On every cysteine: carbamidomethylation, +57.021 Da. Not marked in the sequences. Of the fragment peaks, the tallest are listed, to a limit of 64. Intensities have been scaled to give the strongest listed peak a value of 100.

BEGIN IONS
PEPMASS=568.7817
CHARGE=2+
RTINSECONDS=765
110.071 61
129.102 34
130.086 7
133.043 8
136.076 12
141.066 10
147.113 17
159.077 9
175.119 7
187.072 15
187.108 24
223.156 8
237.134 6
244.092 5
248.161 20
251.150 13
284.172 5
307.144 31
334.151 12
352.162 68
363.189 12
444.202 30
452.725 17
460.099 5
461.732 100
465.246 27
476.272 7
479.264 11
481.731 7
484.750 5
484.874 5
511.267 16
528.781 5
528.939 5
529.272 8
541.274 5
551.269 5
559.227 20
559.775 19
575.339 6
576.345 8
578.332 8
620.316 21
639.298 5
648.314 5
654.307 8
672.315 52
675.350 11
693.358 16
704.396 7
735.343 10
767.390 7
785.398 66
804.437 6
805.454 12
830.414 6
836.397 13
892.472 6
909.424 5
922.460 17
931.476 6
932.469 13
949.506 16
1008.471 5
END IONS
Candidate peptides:
* DVHLIDHCK	very strong, 99%
Formula: C48H77N15O15S; Precursor error: +3.9 ppm; Explained intensity: 71%; Bond coverage: 8 of 8; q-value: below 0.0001; Protein match: Protein O-glucosyltransferase 1 (Poglut1, Q8BYB9); Species: Mus musculus; Precursor neutral mass: 1135.549 Da; Order not fixed by the main ion series: none
What each peak is:
461.732  y7++
352.162  b3
785.398  y6
110.071  imm(H)
672.315  y5
129.102  y1-H2O
307.144  y2
444.202  y3
465.246  b4
187.108  a2
559.227  y4
559.775  p-H2O++
922.460  y7
147.113  y1
452.725  y7-H2O++
693.358  b6
511.267  y8++
251.150  int(HL)
334.151  b3-H2O
675.350  b6-H2O
479.264  int(HLID)
654.307  y5-H2O
578.332  b5
133.043  imm(C(cam))
223.156  int(HL-CO)
767.390  y6-H2O
130.086  y1-NH3
830.414  b7
237.134  int(VH)
Likely interfering peptide: ADGSTQVIDTK, charge 2, m/z 567.79; its peaks: b2 187.072, b3 244.092, y2 248.161, y3 363.189, y4 476.272, y5 575.339

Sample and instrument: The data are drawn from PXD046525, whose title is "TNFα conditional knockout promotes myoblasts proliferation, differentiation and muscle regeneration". This one is from Mus musculus. Sample details: material: primary myoblasts; genotype: floxed control (Tnf flox); time: 2 days differentiation; extract: nuclear protein fraction. Cleavage enzyme: trypsin. The peptide ions were fragmented by HCD; the mass spectrometer was Orbitrap Exploris 480.